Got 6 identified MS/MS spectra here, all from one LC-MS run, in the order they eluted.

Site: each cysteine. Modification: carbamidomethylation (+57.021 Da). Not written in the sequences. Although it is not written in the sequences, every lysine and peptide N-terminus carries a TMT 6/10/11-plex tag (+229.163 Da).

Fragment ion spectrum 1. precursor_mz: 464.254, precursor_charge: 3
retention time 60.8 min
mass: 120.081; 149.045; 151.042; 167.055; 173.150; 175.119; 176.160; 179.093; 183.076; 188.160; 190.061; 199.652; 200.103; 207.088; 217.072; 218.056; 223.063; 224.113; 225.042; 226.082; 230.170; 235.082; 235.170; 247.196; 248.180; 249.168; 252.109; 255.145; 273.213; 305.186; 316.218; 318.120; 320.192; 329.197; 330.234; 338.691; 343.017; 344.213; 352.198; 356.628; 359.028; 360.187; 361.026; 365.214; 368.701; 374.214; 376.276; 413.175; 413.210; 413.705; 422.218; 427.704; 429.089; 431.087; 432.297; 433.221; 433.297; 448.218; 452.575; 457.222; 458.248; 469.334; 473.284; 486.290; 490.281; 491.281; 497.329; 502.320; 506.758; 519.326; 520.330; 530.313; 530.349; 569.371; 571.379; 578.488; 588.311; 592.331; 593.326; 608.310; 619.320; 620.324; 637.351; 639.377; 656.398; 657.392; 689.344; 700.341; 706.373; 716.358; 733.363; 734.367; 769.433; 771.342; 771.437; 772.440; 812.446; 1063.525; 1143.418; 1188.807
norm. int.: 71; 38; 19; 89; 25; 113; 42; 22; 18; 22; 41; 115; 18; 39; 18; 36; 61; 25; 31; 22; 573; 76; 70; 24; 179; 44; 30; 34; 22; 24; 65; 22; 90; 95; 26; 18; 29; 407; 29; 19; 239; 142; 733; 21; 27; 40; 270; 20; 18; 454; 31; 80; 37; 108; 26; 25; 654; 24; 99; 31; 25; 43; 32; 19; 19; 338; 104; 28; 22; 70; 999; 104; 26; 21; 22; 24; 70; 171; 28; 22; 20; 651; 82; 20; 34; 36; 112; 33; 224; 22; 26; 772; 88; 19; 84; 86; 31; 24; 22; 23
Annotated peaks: y1+ at 376.276; y2+ at 433.297; y3+ at 520.330; y4+ at 657.392; y4++ at 329.197; y5+ at 771.437; b1+ at 344.213; b2+ at 491.281; b3+ at 620.324; b4+ at 734.367; y3-H2O+ at 502.320; y4-H2O+ at 639.377; y4-H2O++ at 320.192; b4-H2O+ at 716.358; b5-NH3++ at 427.704; a1+ at 316.218; a3+ at 592.331; a4+ at 706.373; p-H2O+++ at 458.248; int. NH-CO at 224.113; int. NH at 252.109; imm F at 120.081; whole tag at 230.170
Peptide candidates:
1. NFENHSGK | 99%
PTMs: only the fixed ones
Termini: one end was not made by the enzyme

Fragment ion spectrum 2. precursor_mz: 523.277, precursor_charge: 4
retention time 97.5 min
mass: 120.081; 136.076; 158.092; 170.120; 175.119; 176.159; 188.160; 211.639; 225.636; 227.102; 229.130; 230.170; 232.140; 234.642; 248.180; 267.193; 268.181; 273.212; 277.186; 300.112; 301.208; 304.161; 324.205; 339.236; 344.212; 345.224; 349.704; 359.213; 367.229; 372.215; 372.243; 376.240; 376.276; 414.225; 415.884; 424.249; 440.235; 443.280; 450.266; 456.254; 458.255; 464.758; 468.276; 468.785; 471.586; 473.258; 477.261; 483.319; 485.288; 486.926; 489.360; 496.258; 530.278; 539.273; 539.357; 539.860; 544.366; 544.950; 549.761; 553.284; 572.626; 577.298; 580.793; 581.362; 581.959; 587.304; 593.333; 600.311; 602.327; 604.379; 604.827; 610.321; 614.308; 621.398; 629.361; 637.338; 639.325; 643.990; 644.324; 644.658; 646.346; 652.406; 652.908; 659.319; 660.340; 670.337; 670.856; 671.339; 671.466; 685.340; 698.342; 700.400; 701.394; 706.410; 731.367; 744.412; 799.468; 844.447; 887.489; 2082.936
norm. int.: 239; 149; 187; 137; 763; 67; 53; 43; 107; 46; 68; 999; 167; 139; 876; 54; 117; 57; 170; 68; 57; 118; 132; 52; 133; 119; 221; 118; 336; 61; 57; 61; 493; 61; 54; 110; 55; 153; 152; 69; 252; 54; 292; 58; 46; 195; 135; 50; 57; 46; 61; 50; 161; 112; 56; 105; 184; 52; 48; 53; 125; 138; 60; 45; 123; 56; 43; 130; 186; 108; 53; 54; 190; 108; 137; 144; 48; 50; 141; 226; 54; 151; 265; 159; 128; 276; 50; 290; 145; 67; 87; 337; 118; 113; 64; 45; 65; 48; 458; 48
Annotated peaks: y1+ at 175.119; y2+ at 232.140; y3+ at 345.224; y5+ at 602.327; y6+ at 731.367; y7+ at 844.447; y9++ at 580.793; y10++ at 637.338; y11+++ at 477.261; y14+++ at 577.298; b1+ at 359.213; b4+ at 659.319; b6++ at 464.758; b10+++ at 496.258; b11+++ at 539.273; b12+++ at 581.959; y1-NH3+ at 158.092; y4-NH3+ at 456.254; b8-NH3++ at 614.308; b9-NH3++ at 670.856; whole tag at 230.170
Peptide candidates:
1. EQGDRICRLEEQLGR picked at isotope +2 | 99%
PTMs: only the fixed ones

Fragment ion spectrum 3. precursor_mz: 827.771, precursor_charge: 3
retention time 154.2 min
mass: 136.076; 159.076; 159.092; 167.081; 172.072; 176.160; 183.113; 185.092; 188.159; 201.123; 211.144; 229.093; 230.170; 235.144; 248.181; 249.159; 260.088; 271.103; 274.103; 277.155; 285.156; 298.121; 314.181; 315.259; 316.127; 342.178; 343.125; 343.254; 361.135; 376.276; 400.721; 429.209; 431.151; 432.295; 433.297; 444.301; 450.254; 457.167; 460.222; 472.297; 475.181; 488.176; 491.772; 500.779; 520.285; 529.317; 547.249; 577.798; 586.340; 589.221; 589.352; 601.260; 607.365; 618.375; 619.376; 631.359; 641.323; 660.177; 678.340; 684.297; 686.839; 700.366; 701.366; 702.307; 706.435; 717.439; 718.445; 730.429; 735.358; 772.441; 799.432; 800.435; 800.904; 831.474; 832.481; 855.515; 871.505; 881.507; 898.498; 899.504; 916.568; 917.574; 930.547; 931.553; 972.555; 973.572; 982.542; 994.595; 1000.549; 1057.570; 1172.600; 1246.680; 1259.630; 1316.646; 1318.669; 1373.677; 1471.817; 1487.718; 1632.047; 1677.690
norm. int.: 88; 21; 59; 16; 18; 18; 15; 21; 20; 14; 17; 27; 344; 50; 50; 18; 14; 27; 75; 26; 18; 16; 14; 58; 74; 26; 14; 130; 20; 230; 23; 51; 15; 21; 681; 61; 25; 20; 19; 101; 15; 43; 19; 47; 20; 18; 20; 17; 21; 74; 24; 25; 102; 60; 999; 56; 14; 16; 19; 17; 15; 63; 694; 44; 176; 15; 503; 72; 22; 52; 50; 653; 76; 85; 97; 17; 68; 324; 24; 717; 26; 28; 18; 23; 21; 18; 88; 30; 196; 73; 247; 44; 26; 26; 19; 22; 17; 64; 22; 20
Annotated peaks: y1+ at 376.276; y2+ at 433.297; y3+ at 619.376; y4+ at 718.445; y5+ at 881.507; y6+ at 994.595; b1+ at 343.254; b2+ at 472.297; b3+ at 529.317; b4+ at 586.340; b5+ at 701.366; b6+ at 800.435; b7+ at 899.504; b8+ at 1000.549; b9+ at 1057.570; b10+ at 1172.600; b11+ at 1259.630; b12+ at 1316.646; b13+ at 1373.677; b14+ at 1487.718; b8-H2O+ at 982.542; a1+ at 315.259; a2+ at 444.301; a6+ at 772.441; a7+ at 871.505; a8+ at 972.555; int. TG at 159.076; int. GN at 172.072; int. VT-H2O at 183.113; int. VT at 201.123; int. GGN at 229.093; int. LY-CO at 249.159; int. GDS at 260.088; int. TGD at 274.103; int. LY at 277.155; int. GNL at 285.156; int. SGGN at 316.127; int. GGNL at 342.178; int. TGDS at 361.135; imm Y at 136.076; imm W at 159.092; whole tag at 230.170
Peptide candidates:
1. LEGGDVVTGDSGGNLYVWGK | 99%
PTMs: only the fixed ones
Termini: one end was not made by the enzyme

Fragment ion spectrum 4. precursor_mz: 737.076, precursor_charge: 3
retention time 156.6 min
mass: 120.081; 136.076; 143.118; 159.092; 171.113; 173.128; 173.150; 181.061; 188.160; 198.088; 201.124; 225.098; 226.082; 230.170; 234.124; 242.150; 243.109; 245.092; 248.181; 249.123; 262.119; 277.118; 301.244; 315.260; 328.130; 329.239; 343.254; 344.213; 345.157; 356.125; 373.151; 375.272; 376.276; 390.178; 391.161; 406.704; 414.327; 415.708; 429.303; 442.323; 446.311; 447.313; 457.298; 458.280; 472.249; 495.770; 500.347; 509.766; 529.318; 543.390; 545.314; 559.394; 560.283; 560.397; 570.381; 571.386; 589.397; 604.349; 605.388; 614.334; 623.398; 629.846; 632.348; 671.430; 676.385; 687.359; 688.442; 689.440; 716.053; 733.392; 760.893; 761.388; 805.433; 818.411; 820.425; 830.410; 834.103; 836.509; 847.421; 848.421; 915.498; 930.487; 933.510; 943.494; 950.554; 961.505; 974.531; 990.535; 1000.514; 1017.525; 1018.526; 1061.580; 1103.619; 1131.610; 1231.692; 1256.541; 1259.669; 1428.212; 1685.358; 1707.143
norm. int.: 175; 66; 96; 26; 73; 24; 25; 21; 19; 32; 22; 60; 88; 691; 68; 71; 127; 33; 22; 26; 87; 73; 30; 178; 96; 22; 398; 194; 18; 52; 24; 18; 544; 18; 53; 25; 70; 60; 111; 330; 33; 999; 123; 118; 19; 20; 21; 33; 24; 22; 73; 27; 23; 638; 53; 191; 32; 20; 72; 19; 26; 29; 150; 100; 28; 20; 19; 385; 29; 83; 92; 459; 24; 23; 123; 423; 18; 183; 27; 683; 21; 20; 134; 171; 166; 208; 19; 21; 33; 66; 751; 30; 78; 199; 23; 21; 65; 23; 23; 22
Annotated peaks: y1+ at 376.276; y2+ at 447.313; y3+ at 560.397; y4+ at 689.440; y5+ at 836.509; y6+ at 950.554; b1+ at 343.254; b2+ at 458.280; b3+ at 545.314; b4+ at 632.348; b5+ at 761.388; b6+ at 848.421; b7+ at 961.505; b8+ at 1018.526; b9+ at 1131.610; b10+ at 1259.669; y2-H2O+ at 429.303; y4-H2O+ at 671.430; y7-NH3+ at 1061.580; y9-NH3+ at 1231.692; b4-H2O+ at 614.334; b6-H2O+ at 830.410; b7-H2O+ at 943.494; b8-H2O+ at 1000.514; a1+ at 315.260; a4+ at 604.349; a5+ at 733.392; a6+ at 820.425; a7+ at 933.510; a8+ at 990.535; a9+ at 1103.619; int. IG-CO at 143.118; int. IG at 171.113; int. SI-CO at 173.128; int. SI at 201.124; int. NF-CO at 234.124; int. LQ at 242.150; int. QN at 243.109; int. FE-CO at 249.123; int. NF at 262.119; int. FE at 277.118; int. NFE-H2O at 373.151; int. QNF at 390.178; int. NFE at 391.161; imm F at 120.081; whole tag at 230.170
Peptide candidates:
1. LDSSESIGLQNFEIAK | 99%
PTMs: only the fixed ones
Termini: one end was not made by the enzyme

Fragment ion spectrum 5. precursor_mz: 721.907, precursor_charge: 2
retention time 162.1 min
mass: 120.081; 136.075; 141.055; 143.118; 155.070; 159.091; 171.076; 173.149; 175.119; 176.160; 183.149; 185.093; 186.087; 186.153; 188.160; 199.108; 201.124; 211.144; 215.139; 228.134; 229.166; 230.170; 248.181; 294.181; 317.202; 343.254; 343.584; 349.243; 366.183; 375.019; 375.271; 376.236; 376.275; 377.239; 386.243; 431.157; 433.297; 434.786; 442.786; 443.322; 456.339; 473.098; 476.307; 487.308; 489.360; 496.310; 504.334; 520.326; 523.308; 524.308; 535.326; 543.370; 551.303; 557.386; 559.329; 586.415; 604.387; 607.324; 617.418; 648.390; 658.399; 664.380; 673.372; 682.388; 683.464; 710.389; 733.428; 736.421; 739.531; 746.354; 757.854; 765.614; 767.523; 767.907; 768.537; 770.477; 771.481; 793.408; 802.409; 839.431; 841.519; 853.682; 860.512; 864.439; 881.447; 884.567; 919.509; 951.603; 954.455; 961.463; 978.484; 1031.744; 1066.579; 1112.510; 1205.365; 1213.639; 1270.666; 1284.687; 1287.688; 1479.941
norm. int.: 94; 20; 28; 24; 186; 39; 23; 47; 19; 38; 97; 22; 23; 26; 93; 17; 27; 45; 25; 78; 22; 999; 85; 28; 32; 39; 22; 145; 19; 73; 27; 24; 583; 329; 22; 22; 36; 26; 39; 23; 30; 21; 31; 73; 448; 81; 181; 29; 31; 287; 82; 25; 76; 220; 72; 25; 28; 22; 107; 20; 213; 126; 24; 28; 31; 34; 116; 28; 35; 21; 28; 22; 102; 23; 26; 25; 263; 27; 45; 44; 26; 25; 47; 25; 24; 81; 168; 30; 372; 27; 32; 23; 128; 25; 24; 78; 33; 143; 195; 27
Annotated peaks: y1+ at 376.275; y2+ at 489.360; y3+ at 604.387; y4+ at 733.428; y5+ at 919.509; y6+ at 1066.579; b1+ at 377.239; b2+ at 524.308; b3+ at 710.389; b4+ at 839.431; b5+ at 954.455; a1+ at 349.243; a2+ at 496.310; a3+ at 682.388; int. WED at 431.157; imm F at 120.081; imm W at 159.091; whole tag at 230.170
Peptide candidates:
1. FFWEDIK | 99%
PTMs: only the fixed ones
Termini: one end was not made by the enzyme

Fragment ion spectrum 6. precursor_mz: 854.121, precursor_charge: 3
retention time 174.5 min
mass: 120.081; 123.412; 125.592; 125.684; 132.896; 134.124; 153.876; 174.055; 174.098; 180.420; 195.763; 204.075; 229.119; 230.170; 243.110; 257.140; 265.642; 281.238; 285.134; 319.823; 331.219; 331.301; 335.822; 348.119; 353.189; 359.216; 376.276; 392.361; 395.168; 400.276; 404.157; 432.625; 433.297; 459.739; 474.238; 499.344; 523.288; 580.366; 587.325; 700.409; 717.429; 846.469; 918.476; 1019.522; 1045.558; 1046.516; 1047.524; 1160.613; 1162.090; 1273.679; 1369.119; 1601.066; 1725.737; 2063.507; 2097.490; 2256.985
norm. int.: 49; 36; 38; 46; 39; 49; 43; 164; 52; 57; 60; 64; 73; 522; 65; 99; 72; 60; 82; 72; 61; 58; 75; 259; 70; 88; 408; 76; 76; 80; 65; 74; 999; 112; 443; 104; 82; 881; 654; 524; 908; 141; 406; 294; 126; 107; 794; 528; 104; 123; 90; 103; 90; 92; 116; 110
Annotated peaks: y1+ at 376.276; y2+ at 433.297; y3+ at 580.366; y4+ at 717.429; y5+ at 846.469; y7+ at 1045.558; y7++ at 523.288; b1+ at 359.216; b2+ at 474.238; b3+ at 587.325; b4+ at 700.409; b5+ at 918.476; b6+ at 1047.524; b7+ at 1160.613; b8+ at 1273.679; a1+ at 331.219; a6+ at 1019.522; int. DL at 229.119; int. NQ at 243.110; int. HF-CO at 257.140; int. HF at 285.134; int. W[Dioxidation]E at 348.119; int. QEH at 395.168; imm F at 120.081; whole tag at 230.170
Peptide candidates:
1. EDLIW[Dioxidation]ELLNQAQEHFGK | 90%
PTMs: dioxidation on W5

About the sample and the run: Sample species: Homo sapiens. The sample: material: lung tissue; clinical group: never-smoker lung adenocarcinoma without EGFR or ALK alteration; extract: tryptic peptides, high-pH reversed-phase fraction, global proteome; fraction: 12. The proteins had been digested by trypsin. These are HCD spectra acquired on Q Exactive.